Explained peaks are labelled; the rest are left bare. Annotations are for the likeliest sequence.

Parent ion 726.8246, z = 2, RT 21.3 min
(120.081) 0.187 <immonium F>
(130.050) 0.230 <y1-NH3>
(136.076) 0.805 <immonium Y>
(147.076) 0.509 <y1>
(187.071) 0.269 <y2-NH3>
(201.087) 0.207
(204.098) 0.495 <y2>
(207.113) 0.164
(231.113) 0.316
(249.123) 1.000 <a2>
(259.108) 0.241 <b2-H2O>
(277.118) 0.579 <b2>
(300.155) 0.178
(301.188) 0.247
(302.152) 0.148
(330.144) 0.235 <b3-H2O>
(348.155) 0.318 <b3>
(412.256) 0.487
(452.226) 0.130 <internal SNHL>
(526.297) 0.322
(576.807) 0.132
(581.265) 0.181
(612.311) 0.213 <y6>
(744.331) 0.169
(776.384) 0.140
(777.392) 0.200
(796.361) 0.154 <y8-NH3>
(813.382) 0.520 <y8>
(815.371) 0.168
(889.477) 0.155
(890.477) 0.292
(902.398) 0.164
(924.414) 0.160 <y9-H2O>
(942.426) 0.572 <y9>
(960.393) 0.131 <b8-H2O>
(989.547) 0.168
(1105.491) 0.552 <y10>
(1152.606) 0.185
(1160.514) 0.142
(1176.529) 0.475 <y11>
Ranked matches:
- EFAYESNHLSAGQ	confident
PTMs: none
Formula: C63H89N17O23
Monoisotopic mass: 1451.6317 Da
Matched intensity: 65%
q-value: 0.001
Protein's organism: Akkermansia muciniphila
Measured neutral mass: 1451.635 Da
Residues the ladder does not order: E1-F2, S6-N7, H8-A11

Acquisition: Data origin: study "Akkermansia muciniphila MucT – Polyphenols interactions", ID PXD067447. The biological source of the sample is Akkermansia muciniphila ATCC BAA-835. Experimental condition: strain: MucT (ATCC BAA-835); material: cells; medium: basal medium; treatment: vehicle control; time: 12 h. For digestion, trypsin was used. Fragmentation by HCD; spectra measured on Orbitrap Exploris 480.